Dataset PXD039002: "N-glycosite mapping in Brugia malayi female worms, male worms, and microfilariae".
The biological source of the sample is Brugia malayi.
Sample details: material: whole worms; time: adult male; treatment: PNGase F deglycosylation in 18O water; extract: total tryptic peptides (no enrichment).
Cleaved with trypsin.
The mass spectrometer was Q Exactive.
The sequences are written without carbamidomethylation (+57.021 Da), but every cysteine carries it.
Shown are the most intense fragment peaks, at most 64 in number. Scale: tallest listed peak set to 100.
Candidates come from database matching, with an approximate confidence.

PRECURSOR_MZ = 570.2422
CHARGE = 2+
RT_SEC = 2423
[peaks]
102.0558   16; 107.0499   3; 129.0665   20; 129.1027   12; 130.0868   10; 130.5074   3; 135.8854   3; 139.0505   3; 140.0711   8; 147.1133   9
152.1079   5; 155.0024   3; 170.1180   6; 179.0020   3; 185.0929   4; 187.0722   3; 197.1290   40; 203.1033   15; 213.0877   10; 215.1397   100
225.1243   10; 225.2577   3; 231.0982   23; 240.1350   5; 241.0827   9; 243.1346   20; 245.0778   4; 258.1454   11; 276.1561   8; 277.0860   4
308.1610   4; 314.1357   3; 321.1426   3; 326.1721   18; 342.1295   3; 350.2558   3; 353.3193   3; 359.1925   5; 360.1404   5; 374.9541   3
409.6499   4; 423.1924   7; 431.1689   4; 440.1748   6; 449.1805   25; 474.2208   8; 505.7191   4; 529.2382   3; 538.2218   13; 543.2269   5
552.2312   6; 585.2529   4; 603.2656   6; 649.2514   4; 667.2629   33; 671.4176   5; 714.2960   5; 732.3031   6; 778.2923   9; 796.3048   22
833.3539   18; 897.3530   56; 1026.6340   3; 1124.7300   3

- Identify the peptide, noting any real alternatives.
  EITEEDM[+15.9949]EK (secure, 99%)

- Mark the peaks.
  - y1+, 147.1133
- y2+, 276.1561
- y3+, 423.1924
- y4+, 538.2218
- y5+, 667.2629
- y6+, 796.3048
- y7+, 897.3530
- y7++, 449.1805
- y8++, 505.7191
- b2+, 243.1346
- y1-H2O+, 129.1027
- y1-NH3+, 130.0868
- y2-H2O+, 258.1454
- y3-CH4SO+, 359.1925
- y4-CH4SO+, 474.2208
- y5-CH4SO+, 603.2656
- y5-H2O+, 649.2514
- y6-CH4SO+, 732.3031
- y6-H2O+, 778.2923
- y7-CH4SO+, 833.3539
- y7-H2O++, 440.1748
- b2-H2O+, 225.1243
- b3-H2O+, 326.1721
- a1+, 102.0558
- a2+, 215.1397
- int TE-CO, 203.1033
- int TE-H2O, 213.0877
- int TE, 231.0982
- int ED, 245.0778
- int M[+15.9949]E, 277.0860
- int TEE-H2O, 342.1295
- int TEE, 360.1404